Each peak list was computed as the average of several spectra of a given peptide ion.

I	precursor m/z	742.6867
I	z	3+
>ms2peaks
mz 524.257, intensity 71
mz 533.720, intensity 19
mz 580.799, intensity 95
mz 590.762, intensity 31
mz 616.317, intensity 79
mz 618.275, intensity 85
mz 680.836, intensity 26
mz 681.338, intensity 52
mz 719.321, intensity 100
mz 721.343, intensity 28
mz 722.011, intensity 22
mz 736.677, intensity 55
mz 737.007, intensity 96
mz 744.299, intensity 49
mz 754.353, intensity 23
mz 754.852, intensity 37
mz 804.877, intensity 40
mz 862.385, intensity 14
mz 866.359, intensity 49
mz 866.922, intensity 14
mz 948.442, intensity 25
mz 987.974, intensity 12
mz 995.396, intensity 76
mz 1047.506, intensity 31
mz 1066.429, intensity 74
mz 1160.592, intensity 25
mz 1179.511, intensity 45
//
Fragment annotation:
y6 618.275
y7 +T 719.321
y8 +M(+15.99) 866.359
y9 +E 995.396
y10 +A 1066.429
y10++ 533.720
y11 +L 1179.511
b8 948.442
b9 +V 1047.506
b9++ 524.257
b10 +L 1160.592
b10++ 580.799
b11++ +A 616.317
b12++ +E 680.836
b13++ +M(+15.99) 754.353
b14++ +T 804.877
b15++ +N(+0.98) 862.385
prec-CH4SO+++ 721.343
prec-H2O+++ 736.677
prec-NH3+++ 737.007
b13++ isotope 754.852
Interpretation: DHNKPVQEVLAEM(+15.99)TN(+0.98)GGVDR (confidence 0.90)
PTMs: oxidation on M13 and deamidation on N15
Elemental formula: C91H148N28O35S
Calculated monoisotopic mass: 2225.0383 Da
Explained intensity: 86%
Source protein: Alcohol dehydrogenase 1 (ADH1, P00333)
Location: 248-267
Species: Zea mays

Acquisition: Species of origin: Zea mays. The fragments were produced by CID.